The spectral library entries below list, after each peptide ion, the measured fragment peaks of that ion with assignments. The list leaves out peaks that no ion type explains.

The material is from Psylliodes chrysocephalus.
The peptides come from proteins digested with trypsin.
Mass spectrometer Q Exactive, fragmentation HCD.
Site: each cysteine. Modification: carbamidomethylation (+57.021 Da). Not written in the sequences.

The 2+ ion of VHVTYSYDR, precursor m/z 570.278
[110.072, 0.14] [imm. H]
[136.075, 0.10] [imm. Y]
[175.119, 0.18] [y1]
[209.139, 0.27] [a2]
[237.134, 1.00] [b2]
[336.202, 0.24] [b3]
[437.249, 0.02] [b4]
[511.738, 0.06] [y8-H2O^2+]
[520.743, 0.35] [y8^2+]
[540.238, 0.06] [y4]
[561.270, 0.03] [p-H2O^2+]
[703.303, 0.09] [y5]
[804.352, 0.49] [y6]
[903.420, 0.63] [y7]
Assignment confidence: 0.99